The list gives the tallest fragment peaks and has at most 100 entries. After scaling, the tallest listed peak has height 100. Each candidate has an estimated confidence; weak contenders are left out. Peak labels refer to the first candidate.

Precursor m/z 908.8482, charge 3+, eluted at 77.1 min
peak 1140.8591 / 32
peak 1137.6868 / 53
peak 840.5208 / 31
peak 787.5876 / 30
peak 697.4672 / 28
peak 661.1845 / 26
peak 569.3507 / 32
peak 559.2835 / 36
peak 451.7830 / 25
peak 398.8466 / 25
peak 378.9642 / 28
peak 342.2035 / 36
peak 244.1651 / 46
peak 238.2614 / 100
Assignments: 244.1651 y2; 840.5208 y8; 1137.6868 y11; 569.3507 y11++; 342.2035 b3
Match: LDLLGNPKESYPFLPTVIDGVVLPK (low)
Precursor neutral mass: 2723.523 Da

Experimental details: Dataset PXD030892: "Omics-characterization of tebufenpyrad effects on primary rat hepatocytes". The sample originates from Rattus norvegicus. The sample: treatment: vehicle (DMSO); dose: 0 µM (1% DMSO); time: 24 h. The protein sample was treated with trypsin for digestion. Recorded on Q Exactive.